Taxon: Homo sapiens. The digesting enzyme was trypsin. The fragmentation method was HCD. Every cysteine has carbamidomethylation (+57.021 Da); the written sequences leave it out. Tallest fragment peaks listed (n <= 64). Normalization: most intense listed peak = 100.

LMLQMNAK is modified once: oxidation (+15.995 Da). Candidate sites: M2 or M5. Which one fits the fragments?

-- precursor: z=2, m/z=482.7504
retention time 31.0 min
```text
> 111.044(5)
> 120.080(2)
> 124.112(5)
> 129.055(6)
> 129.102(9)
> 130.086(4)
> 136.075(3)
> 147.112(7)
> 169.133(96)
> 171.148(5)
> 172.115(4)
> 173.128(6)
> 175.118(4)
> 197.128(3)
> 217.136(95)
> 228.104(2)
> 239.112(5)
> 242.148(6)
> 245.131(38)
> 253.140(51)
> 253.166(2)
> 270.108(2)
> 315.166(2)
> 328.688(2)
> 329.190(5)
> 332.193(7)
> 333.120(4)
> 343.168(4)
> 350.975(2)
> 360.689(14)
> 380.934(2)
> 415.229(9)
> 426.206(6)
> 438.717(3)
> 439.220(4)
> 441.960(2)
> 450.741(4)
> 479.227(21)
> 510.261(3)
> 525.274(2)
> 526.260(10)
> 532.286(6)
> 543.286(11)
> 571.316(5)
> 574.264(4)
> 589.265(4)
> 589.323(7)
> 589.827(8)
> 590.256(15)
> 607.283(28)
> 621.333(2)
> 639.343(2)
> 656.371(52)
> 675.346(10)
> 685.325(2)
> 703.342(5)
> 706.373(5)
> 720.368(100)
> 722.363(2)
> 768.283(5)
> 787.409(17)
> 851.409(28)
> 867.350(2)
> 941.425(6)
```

When tested against b2 at 245.131, y5 at 607.283 and y6 at 720.368, the placement at M5 holds and the placement at M2 does not. Assigned site M5: LMLQM(ox)NAK.

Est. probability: 99%
Annotated peaks: [(129.102, "y1-18"), (130.086, "y1-17"), (147.112, "y1"), (217.136, "a2"), (242.148, "internal LQ"), (245.131, "b2"), (315.166, "y3-17"), (328.688, "y6-64^2+"), (332.193, "y3"), (333.120, "internal M(ox)NA"), (360.689, "y6^2+"), (415.229, "y4-64"), (426.206, "y7^2+"), (479.227, "y4"), (543.286, "y5-64"), (590.256, "y5-17"), (607.283, "y5"), (656.371, "y6-64"), (703.342, "y6-17"), (720.368, "y6"), (787.409, "y7-64"), (851.409, "y7")]